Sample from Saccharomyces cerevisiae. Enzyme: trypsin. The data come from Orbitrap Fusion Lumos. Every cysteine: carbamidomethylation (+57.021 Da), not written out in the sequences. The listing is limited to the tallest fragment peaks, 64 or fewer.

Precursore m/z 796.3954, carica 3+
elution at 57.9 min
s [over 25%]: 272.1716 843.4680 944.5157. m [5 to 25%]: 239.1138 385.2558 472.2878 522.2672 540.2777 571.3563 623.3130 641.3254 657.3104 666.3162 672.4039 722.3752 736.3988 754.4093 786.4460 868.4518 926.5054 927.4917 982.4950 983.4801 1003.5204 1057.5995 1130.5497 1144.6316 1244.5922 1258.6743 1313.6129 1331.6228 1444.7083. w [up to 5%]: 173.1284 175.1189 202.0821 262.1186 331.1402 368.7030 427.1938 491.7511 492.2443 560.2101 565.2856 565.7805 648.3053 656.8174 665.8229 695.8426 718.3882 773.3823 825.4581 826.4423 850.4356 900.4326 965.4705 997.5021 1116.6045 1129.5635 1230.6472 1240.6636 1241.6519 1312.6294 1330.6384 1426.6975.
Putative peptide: IIFRENTELNCFQVDLTM(+15.99)K (prob. 0.90)
Mods: oxidation on M18 | Calculated monoisotopic mass: 2386.1661 Da | Precursor mass error: -0.7 ppm | Explained intensity: 7% | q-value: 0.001 | Organism: Saccharomyces cerevisiae | Observed mass: 2386.164 Da
Assignments: y(5) (623.3130), b(11)++ (695.8426), y(6) (722.3752), y(7) (850.4356), y(8) (997.5021), b(8) (1003.5204), b(9) (1116.6045), b(10) (1230.6472)